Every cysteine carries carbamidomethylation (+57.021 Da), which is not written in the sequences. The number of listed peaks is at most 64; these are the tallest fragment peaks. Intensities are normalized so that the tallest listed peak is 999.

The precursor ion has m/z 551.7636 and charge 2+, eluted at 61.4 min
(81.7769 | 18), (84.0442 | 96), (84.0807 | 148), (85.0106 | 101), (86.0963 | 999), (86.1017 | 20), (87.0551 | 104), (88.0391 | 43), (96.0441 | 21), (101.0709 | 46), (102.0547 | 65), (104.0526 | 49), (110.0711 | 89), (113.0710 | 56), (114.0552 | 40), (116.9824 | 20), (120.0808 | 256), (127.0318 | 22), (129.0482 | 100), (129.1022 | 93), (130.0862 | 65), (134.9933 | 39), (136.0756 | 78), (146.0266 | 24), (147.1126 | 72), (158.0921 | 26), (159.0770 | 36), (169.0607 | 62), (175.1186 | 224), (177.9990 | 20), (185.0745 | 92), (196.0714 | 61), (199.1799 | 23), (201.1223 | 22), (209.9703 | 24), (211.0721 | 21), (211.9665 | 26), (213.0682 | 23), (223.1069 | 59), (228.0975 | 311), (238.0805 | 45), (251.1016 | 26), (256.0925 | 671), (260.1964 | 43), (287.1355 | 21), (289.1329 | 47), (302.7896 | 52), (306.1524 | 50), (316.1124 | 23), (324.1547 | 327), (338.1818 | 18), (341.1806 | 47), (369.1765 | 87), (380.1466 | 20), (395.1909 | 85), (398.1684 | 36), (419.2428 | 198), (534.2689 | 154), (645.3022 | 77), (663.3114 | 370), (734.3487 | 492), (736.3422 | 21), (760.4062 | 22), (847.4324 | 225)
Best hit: [Delta:H(2)C(2)]-DNLAEDIMR, 85%; none of these, 15%
Modifications: an acetaldehyde adduct on the N-terminus
Calculated mass: 1101.5125 Da
Precursor error: +0.2 ppm
Matched intensity: 64%
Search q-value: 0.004
Source protein: Vimentin (VIM, P08670)
Residues: 176-184
Order not shown by the fragments: D1-N2, I7-M8
Fragment assignments: immonium E-H2O (84.0442), immonium L/I (86.0963), immonium N (87.0551), immonium D (88.0391), immonium E (102.0547), immonium M (104.0526), a1 (114.0552), y1-NH3 (158.0921), y1 (175.1186), a2 (228.0975), b2-H2O (238.0805), b2 (256.0925), y2-NH3 (289.1329), internal AED (316.1124), a3 (341.1806), b3 (369.1765), y3 (419.2428), y4 (534.2689), y5-H2O (645.3022), y5 (663.3114), y6 (734.3487), y7 (847.4324)

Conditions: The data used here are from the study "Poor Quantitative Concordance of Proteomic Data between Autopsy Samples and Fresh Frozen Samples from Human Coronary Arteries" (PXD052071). Sample: Homo sapiens. Sample conditions: material: left anterior descending coronary artery, proximal segment. Digestion was done with trypsin. The mass spectrometer used was Q Exactive HF, with HCD as the fragmentation method.